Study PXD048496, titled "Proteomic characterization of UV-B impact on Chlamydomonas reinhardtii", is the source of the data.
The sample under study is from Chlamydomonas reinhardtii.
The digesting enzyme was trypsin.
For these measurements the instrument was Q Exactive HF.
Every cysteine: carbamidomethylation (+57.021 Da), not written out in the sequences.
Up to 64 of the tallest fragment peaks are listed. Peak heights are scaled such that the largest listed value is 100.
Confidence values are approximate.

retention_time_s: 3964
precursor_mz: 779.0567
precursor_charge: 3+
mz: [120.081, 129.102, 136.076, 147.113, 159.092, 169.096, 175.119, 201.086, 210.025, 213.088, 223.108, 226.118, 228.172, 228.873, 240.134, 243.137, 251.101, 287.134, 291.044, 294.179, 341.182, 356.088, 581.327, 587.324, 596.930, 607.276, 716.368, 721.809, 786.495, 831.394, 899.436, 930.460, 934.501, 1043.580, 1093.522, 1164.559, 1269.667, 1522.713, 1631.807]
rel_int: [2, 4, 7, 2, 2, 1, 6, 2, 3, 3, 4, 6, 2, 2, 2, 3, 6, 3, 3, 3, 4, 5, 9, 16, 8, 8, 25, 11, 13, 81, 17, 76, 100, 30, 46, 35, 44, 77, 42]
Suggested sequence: YSPDKLPQLEAYVDEQVANR (probable, 90%)
Modifications: none; Molecular formula: C103H159N27O35; Monoisotopic mass: 2334.1492 Da; Share of listed intensity explained: 51%; Backbone bonds with an ion: 9 of 19; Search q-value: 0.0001; Taxon: Chlamydomonas reinhardtii
Labelled peaks: 136.076 = immonium Y | 175.119 = y1 | 201.086 = int(EA) | 213.088 = int(PD) | 223.108 = a2 | 226.118 = int(PQ) | 251.101 = b2 | 287.134 = b5-H2O(2+) | 341.182 = int(PDK) | 587.324 = y5 | 716.368 = y6 | 831.394 = y7 | 930.460 = y8 | 1093.522 = y9 | 1164.559 = y10 | 1631.807 = y14